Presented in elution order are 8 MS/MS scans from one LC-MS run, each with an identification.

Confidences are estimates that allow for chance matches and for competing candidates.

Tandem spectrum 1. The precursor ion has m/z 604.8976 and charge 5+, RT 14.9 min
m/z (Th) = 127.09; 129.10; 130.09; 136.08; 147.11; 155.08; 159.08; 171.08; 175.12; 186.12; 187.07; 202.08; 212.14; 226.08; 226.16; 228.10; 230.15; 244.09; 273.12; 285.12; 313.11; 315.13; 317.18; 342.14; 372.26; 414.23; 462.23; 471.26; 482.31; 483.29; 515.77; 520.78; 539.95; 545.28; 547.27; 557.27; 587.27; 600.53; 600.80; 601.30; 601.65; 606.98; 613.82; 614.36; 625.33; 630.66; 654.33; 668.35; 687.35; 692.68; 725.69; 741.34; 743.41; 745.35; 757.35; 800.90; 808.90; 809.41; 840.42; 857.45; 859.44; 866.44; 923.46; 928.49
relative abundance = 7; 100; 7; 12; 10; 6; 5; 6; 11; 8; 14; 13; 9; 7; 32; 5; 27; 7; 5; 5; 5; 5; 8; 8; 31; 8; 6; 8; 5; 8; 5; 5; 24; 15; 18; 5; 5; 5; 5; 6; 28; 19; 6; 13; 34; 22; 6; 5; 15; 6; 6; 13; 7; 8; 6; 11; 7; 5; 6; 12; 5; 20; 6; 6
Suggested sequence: TKSNAGADAETKEPKYEGAGSANENQPKK (prob. 0.90)
Order not fixed by the main ion series: T1-K2, N4-D8, A9-E10, T11-E13, P14-E17, G18-S21, N25-Q26, P27-K28
Peaks accounted for:
y1 147.11
y3 372.26
y5 614.36
y6 743.41
y7 857.45
y8 928.49
y12(2+) 600.80
y16(2+) 859.44
y19(3+) 692.68
b2 230.15
b3 317.18
b8 745.35
y1-18 129.10
y1-17 130.09
y4-18 482.31
y4-17 483.29
b2-18 212.14
internal GAD 244.09
internal SNA 273.12
internal ANE 315.13
immonium Y 136.08

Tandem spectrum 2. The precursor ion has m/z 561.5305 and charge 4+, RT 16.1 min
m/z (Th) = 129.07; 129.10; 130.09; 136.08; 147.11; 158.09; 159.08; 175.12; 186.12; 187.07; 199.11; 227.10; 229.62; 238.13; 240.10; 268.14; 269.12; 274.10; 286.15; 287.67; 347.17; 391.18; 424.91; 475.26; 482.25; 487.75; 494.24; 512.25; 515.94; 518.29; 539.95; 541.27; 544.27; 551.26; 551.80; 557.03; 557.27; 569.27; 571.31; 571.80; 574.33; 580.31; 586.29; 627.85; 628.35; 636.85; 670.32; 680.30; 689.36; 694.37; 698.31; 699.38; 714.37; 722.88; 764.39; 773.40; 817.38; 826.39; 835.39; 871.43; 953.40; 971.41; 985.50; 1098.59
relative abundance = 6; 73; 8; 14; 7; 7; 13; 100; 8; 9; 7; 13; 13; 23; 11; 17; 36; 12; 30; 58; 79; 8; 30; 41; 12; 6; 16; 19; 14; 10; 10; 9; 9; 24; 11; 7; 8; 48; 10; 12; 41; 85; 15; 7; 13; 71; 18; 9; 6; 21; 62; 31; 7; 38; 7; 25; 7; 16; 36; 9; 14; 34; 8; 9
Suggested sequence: ERPEGETGDLGKREDVKGDR (prob. 0.99)
Order not fixed by the main ion series: E1-R2, P3-E4, R13-E14, G18-D19
Peaks accounted for:
y1 175.12
y3 347.17
y4 475.26
y4(2+) 238.13
y5 574.33
y5(2+) 287.67
y6 689.36
y8(2+) 487.75
y9(2+) 551.80
y10(2+) 580.31
y11(2+) 636.85
y11(3+) 424.91
y12(2+) 694.37
y13(2+) 722.88
y13(3+) 482.25
y14(2+) 773.40
y14(3+) 515.94
b2 286.15
b4 512.25
b5 569.27
b6 698.31
b9 971.41
b15(2+) 835.39
b15(3+) 557.27
y1-17 158.09
y4-17(2+) 229.62
y10-18(2+) 571.31
y10-17(2+) 571.80
y11-18(2+) 627.85
y11-17(2+) 628.35
y13-17(2+) 714.37
y14-18(2+) 764.39
b2-18 268.14
b2-17 269.12
b4-18 494.24
b5-18 551.26
b6-18 680.30
b7-18(2+) 391.18
b9-18 953.40
b15-18(2+) 826.39
a5 541.27
a6 670.32
prec-18(4+) 557.03
internal TG 159.08
internal GK 186.12
internal EG 187.07
internal PE-28 199.11
internal PE 227.10
internal TGD 274.10

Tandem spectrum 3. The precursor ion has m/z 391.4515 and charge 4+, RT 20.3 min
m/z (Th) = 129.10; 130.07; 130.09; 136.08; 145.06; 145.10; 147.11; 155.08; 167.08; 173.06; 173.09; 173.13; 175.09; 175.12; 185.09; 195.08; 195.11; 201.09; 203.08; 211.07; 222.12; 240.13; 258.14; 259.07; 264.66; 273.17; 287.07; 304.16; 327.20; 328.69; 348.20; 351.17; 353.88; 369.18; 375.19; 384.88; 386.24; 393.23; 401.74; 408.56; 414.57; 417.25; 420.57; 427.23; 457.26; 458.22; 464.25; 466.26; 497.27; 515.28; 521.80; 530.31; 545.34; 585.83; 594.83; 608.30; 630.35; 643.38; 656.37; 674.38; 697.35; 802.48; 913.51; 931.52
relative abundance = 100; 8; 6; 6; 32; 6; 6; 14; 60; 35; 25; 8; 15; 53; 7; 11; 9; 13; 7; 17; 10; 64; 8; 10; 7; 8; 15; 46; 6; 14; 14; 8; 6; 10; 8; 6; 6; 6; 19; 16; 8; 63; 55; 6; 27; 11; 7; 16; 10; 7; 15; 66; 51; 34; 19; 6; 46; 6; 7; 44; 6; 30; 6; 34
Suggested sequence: [Carbamyl]-EMAEKEKEKIER (prob. 0.99)
Order not fixed by the main ion series: none
Peaks accounted for:
y1 175.12
y2 304.16
y3 417.25
y4 545.34
y4(2+) 273.17
y5 674.38
y6 802.48
y6(2+) 401.74
y7 931.52
y7(2+) 466.26
y8(2+) 530.31
y8(3+) 353.88
y9(2+) 594.83
y10(2+) 630.35
y10(3+) 420.57
y11(3+) 464.25
b1 173.06
y4-17(2+) 264.66
y5-18 656.37
y5-18(2+) 328.69
y6-17(2+) 393.23
y7-18 913.51
y7-18(2+) 457.26
y8-17(2+) 521.80
y9-18(2+) 585.83
a1 145.06
internal AE-28 173.09
internal MA-28 175.09
internal AE 201.09
internal MA 203.08
internal EK-18 240.13
internal EK 258.14
internal KEK 386.24
internal AEKE 458.22
internal EKEK 515.28

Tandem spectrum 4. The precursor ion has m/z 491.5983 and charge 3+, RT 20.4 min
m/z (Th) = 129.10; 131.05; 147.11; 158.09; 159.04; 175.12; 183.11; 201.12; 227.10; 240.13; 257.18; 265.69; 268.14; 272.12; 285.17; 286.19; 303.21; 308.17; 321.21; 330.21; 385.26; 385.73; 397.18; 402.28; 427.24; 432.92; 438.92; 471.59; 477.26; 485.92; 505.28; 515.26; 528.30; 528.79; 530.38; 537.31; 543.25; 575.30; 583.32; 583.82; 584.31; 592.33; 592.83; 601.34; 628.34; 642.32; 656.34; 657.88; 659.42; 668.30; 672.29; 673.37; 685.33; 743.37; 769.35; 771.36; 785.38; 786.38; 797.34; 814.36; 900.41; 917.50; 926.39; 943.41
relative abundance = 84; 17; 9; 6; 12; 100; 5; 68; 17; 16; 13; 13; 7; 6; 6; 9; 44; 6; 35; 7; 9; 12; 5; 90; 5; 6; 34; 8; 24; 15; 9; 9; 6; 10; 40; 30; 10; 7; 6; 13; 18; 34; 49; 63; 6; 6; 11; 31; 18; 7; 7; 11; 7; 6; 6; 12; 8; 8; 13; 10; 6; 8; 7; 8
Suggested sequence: [Carbamyl]-DIQREEEKVKR (prob. 0.99)
Order not fixed by the main ion series: none
Peaks accounted for:
y1 175.12
y2 303.21
y3 402.28
y4 530.38
y4(2+) 265.69
y5 659.42
y5(2+) 330.21
y7 917.50
y8(2+) 537.31
y9(2+) 601.34
y10(2+) 657.88
y10(3+) 438.92
b1 159.04
b2 272.12
b5 685.33
b6 814.36
b7 943.41
y1-17 158.09
y2-17 286.19
y3-17 385.26
y4-17(2+) 257.18
y5-18(2+) 321.21
y6-18(2+) 385.73
y8-18(2+) 528.30
y8-17(2+) 528.79
y9-18(2+) 592.33
y9-17(2+) 592.83
b5-17 668.30
b6-17 797.34
b7-17 926.39
a1 131.05
a6 786.38
prec-17(3+) 485.92
internal QR 285.17
internal QREE 543.25

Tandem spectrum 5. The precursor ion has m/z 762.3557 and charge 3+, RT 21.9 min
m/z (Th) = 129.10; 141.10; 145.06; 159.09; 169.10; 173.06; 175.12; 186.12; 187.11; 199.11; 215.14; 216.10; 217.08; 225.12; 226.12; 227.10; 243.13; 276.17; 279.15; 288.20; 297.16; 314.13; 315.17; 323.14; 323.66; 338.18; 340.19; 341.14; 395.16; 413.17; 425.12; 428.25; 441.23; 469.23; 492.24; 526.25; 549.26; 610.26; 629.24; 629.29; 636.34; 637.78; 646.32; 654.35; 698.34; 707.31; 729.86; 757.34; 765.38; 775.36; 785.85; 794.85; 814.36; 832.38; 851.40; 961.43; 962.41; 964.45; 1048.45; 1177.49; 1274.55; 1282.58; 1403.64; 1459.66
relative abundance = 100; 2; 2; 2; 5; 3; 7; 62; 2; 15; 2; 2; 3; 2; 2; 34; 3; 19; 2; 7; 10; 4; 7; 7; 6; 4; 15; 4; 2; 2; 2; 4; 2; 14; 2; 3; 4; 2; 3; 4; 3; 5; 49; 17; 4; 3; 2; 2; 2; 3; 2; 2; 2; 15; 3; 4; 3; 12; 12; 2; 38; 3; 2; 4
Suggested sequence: [Carbamyl]-EGKPEIEGKPESEGEPGSETR (prob. 0.98)
Order not fixed by the main ion series: G2-K3, P4-E5, G8-K9, S18-E19
Peaks accounted for:
y1 175.12
y2 276.17
y4 492.24
y5 549.26
y6 646.32
y6(2+) 323.66
y7 775.36
y8 832.38
y9 961.43
y10 1048.45
y11 1177.49
y12 1274.55
y12(2+) 637.78
y14 1459.66
y15(2+) 794.85
y16(2+) 851.40
y18(2+) 964.45
b1 173.06
y6-17 629.29
y7-18 757.34
y15-18(2+) 785.85
b3-17 341.14
a1 145.06
internal EGK-18 297.16
internal PES 314.13
internal EGK 315.17
internal PEI 340.19
internal EGEP 413.17
internal IEGK 428.25
internal PEIE 469.23
internal PEIEG 526.25
internal PESEGE 629.24
internal PEIEGK 654.35

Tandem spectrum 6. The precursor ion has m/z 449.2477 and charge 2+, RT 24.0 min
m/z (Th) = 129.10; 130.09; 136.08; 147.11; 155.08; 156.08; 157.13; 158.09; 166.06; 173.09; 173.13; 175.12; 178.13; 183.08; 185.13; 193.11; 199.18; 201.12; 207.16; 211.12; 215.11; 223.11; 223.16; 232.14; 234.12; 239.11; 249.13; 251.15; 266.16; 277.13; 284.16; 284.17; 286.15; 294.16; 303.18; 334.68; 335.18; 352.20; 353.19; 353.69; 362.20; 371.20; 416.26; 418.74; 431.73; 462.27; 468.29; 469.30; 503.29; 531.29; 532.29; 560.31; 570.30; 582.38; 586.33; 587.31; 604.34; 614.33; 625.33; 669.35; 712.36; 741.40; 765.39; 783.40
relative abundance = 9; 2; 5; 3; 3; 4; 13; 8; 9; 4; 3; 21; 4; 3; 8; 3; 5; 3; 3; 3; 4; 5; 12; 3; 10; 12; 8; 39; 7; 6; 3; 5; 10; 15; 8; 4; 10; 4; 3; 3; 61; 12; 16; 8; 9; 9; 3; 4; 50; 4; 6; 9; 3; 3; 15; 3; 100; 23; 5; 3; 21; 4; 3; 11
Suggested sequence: [Carbamyl]-LHTSIAGR (prob. 0.99)
Order not fixed by the main ion series: none
Peaks accounted for:
y1 175.12
y2 232.14
y3 303.18
y4 416.26
y5 503.29
y6 604.34
y7 741.40
y7(2+) 371.20
b2 294.16
y1-17 158.09
y2-17 215.11
y3-17 286.15
y6-18 586.33
y6-17 587.31
a1 129.10
a2 266.16
internal IA-28 157.13
internal SI-28 173.13
internal IA 185.13
internal SI 201.12
internal HT-28 211.12
internal HT 239.11

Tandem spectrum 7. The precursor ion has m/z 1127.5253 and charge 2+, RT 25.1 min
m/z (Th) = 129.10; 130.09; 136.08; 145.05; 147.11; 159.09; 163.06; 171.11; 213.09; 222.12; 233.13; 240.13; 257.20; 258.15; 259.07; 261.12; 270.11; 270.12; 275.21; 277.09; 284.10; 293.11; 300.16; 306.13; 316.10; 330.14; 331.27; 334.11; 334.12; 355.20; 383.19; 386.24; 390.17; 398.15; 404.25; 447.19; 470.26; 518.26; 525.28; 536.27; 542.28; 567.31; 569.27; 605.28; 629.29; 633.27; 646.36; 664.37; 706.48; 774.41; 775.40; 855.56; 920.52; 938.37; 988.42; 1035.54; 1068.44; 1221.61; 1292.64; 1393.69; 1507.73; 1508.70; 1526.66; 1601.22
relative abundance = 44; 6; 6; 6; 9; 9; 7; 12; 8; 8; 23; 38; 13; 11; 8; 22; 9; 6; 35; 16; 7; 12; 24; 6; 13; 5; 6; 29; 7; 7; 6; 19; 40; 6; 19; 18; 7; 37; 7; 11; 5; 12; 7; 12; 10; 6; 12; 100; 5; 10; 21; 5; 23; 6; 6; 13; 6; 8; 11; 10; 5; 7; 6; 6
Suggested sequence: LGEM[Oxidation]WNNTAADDKQPYEKK (prob. 0.99)
Order not fixed by the main ion series: L1-G2, A10-D11, K13-Q14
Peaks accounted for:
y1 147.11
y2 275.21
y3 404.25
y4 567.31
y5 664.37
y7 920.52
y8 1035.54
y10 1221.61
y11 1292.64
y12 1393.69
y13 1507.73
b2 171.11
b3 300.16
b4 447.19
b5 633.27
y1-18 129.10
y1-17 130.09
y2-18 257.20
y3-18 386.24
y5-18 646.36
y6-18 774.41
y6-17 775.40
b4-64 383.19
b5-64 569.27
a5 605.28
internal PY-28 233.13
internal EK-18 240.13
internal EK 258.15
internal EM[Oxidation]-18 259.07
internal PY 261.12
internal EM[Oxidation] 277.09
internal YE 293.11
internal M[Oxidation]W-28 306.13
internal GEM[Oxidation]-18 316.10
internal NNT 330.14
internal GEM[Oxidation] 334.11
internal M[Oxidation]W 334.12
internal PYE 390.17
internal PYEK 518.26
immonium Y 136.08
immonium W 159.09

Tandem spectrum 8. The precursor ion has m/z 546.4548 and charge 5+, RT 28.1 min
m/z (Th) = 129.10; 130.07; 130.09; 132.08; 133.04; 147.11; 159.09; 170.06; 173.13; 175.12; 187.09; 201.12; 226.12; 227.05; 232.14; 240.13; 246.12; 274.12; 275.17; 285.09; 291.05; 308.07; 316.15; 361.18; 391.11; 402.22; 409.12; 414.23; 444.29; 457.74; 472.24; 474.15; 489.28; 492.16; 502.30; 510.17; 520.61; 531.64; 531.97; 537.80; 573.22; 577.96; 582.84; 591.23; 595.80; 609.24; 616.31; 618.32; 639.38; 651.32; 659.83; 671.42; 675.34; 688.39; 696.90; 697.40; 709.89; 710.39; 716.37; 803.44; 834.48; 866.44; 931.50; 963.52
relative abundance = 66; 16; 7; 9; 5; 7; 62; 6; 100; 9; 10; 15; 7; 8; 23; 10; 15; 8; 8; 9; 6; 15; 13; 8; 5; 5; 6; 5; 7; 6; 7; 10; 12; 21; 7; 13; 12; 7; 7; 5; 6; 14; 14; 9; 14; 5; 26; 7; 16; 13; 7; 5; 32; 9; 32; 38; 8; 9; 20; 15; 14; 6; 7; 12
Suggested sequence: C[Carbamidomethyl]M[Oxidation]TTVSWDGDKLQC[Carbamidomethyl]VQKGEKEGR (prob. 0.99)
Order not fixed by the main ion series: C1-M2, S6-W7, G9-D10, C14-V15
Peaks accounted for:
y1 175.12
y2 232.14
y3 361.18
y4 489.28
y5 618.32
y6 675.34
y7 803.44
y7(2+) 402.22
y8 931.50
y10(2+) 595.80
y11(2+) 659.83
y12(2+) 716.37
y13(3+) 520.61
y15(2+) 866.44
y15(3+) 577.96
y16(3+) 616.31
b2 308.07
b3 409.12
b4 510.17
b5 609.24
y8-17(2+) 457.74
y11-17(2+) 651.32
b3-18 391.11
b4-18 492.16
b5-18 591.23
a1 133.04
internal TV-28 173.13
internal TV 201.12
internal SW-28 246.12
internal SW 274.12
internal GDKL 414.23
immonium W 159.09

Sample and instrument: This one is from Homo sapiens. The sample: clinical group: histologically normal; time: fetal; material: testis; extract: basic reversed-phase peptide fractionation; method: basic reversed-phase fractionation, LTQ Orbitrap Elite; fraction: 13. Proteins were cut into peptides with trypsin. How were the ions fragmented? By HCD.